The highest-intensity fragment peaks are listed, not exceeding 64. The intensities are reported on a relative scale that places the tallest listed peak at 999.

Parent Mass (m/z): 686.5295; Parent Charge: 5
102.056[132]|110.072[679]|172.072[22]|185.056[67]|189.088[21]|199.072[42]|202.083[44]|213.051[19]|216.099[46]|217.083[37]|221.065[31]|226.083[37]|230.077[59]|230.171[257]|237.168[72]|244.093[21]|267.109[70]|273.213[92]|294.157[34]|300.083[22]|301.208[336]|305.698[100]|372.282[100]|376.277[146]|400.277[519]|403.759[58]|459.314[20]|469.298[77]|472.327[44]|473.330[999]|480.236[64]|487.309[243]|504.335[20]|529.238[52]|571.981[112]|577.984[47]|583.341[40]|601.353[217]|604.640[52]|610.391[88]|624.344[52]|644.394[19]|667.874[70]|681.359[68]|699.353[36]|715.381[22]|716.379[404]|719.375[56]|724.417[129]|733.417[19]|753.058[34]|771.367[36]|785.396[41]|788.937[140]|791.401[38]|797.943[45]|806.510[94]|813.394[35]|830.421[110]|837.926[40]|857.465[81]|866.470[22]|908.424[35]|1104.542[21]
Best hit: [TMT6plex]-AVSNDNEDTNGDGVHEITSRDS[Phospho]PVHPK[TMT6plex] (0.70) / [TMT6plex]-AVSNDNEDTNGDGVHEITS[Phospho]RDSPVHPK[TMT6plex] (0.15) / [TMT6plex]-AVSNDNEDTNGDGVHEIT[Phospho]SRDSPVHPK[TMT6plex] (0.10)
These differ only in where the modification sits.
Source protein: Jouberin (Ahi1, Q8K3E5)
Residues: 160-186
Protein's organism: Mus musculus
Measured neutral mass: 3427.611 Da
Fragment assignments (best match): {"y1": 376.28, "y2": 473.33, "y2^2": 237.17, "y3": 610.39, "y3^2": 305.70, "y5": 806.51, "y5^2": 403.76, "y12^2": 837.93, "y13^3": 604.64, "b1": 301.21, "b2": 400.28, "b3": 487.31, "b4": 601.35, "b5": 716.38, "b6": 830.42, "y10-98^2": 667.87, "y11-98^2": 724.42, "y12-98^2": 788.94, "y13-98^2": 857.47, "b3-18": 469.30, "b4-18": 583.34, "b5-17": 699.35, "b6-17": 813.39, "a1": 273.21, "a2": 372.28, "a3": 459.31, "NG internal": 172.07, "TS internal": 189.09, "DT-18 internal": 199.07, "SN internal": 202.08, "TN internal": 216.10, "DT internal": 217.08, "NE-18 internal": 226.08, "ND internal": 230.08, "NE internal": 244.09, "HE internal": 267.11, "GVH internal": 294.16, "imm(E)": 102.06, "imm(H)": 110.07, "intact tag": 230.17}

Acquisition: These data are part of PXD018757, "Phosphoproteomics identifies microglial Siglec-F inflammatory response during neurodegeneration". In terms of species, the sample is from Mus musculus. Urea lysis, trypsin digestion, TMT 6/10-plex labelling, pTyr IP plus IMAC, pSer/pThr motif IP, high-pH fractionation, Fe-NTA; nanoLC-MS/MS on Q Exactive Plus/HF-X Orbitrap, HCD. The sample: method: TMT labelled, phosphopeptide enrichment, LC-MS/MS. For digestion, trypsin was used. Fragmentation type: HCD.